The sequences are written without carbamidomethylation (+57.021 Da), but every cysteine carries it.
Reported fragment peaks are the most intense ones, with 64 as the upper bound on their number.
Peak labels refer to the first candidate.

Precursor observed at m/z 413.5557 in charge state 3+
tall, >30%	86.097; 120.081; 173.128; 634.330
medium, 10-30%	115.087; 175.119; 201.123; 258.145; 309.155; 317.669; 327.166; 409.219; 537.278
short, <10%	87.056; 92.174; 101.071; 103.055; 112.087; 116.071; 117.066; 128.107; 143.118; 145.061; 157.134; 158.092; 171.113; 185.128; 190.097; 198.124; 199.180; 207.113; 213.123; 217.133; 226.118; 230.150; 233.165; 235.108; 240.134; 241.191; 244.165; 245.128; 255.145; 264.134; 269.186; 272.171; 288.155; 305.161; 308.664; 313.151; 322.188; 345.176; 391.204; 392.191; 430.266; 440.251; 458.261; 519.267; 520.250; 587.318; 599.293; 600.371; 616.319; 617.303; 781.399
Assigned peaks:
imm L/I: 86.097
imm Q: 101.071
imm R-NH3: 112.087
int. SG-CO: 117.066
imm F: 120.081
int. GI-CO: 143.118
int. SG: 145.061
y1-NH3+: 158.092
int. GI: 171.113
a2+: 173.128
y1+: 175.119
int. PQ-CO: 198.124
b2+: 201.123
int. SF-CO: 207.113
int. FP-CO: 217.133
int. PQ: 226.118
int. SF: 235.108
int. LSG-H2O: 240.134
int. FP: 245.128
int. LSG: 258.145
b3+: 288.155
y2-NH3+: 305.161
y5-H2O++: 308.664
y5-NH3++: 309.155
int. PQS: 313.151
y5++: 317.669
y2+: 322.188
b4-H2O+: 327.166
b4+: 345.176
y6++: 391.204
y3-NH3+: 392.191
y3+: 409.219
a5+: 430.266
b5-H2O+: 440.251
b5+: 458.261
y4-H2O+: 519.267
y4-NH3+: 520.250
y4+: 537.278
b6-H2O+: 587.318
y5-H2O+: 616.319
y5-NH3+: 617.303
y5+: 634.330
y6+: 781.399
Best candidate: SLSGIFPQSFR (near certain, 99%)
Modifications: none | Chemical formula: C57H87N15O16 | Calculated monoisotopic mass: 1237.6455 Da | Explained intensity: 89% | Bonds covered: 9 of 10 | Protein's organism: Aliivibrio salmonicida | Neutral mass: 1237.645 Da

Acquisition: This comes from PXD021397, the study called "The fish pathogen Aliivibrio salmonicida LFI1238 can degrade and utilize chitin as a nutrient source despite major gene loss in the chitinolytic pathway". This one is from Aliivibrio salmonicida LFI1238. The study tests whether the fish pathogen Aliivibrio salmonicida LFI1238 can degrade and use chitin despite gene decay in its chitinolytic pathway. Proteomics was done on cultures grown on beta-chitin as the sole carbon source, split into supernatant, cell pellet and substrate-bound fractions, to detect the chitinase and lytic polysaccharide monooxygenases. Conditions of this sample: strain: LFI1238; medium: minimal medium with 1% beta-chitin as sole carbon source; time: mid-exponential phase. Cleaved with trypsin. The mass spectrometer used was Q Exactive, with HCD as the fragmentation method.